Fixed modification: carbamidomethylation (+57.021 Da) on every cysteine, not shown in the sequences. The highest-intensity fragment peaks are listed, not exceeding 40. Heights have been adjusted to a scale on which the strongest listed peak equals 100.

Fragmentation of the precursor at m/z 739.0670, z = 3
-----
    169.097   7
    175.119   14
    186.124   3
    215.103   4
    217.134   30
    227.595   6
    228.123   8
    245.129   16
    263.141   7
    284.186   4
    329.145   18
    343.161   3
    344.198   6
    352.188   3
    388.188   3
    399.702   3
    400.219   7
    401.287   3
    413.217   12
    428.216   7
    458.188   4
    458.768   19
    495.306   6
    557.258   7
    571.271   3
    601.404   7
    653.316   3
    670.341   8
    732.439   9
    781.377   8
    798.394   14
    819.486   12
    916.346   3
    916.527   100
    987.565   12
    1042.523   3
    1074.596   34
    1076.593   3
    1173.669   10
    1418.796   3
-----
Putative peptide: VDNVELQPFVSAPSMSIIIR (confidence 99%)
Calculated monoisotopic mass: 2214.1718 Da | Mass error: +3.3 ppm | Explained intensity: 84% | Bond coverage: 15 of 19 | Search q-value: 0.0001 | Protein match: Lipoprotein (MXAN_1243, Q1DCX1) | Residues: 146-165 | Protein's organism: Myxococcus xanthus | Observed mass: 2214.179 Da | Order taken from the database: V1-D2, P8-F9, S16-I17
Ions assigned:
  169.10 int. AP
  175.12 y1
  215.10 b2
  217.13 int. PF-CO
  245.13 int. PF
  329.15 b3
  343.16 int. NVE
  344.20 int. PFV
  400.22 a4
  401.29 y3
  428.22 b4
  458.19 int. DNVE
  458.77 y8^2+
  557.26 b5
  601.40 y5
  653.32 b6-NH3
  670.34 b6
  732.44 y6
  781.38 b7-NH3
  798.39 b7
  819.49 y7
  916.53 y8
  987.57 y9
  1042.52 b9
  1074.60 y10
  1173.67 y11

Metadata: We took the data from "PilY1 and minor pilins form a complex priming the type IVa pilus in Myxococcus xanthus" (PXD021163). Taxonomy: Myxococcus xanthus DK 1622. Sample conditions: strain: DK1622 derivative. The digesting enzyme was trypsin. Acquisition instrument: Q Exactive.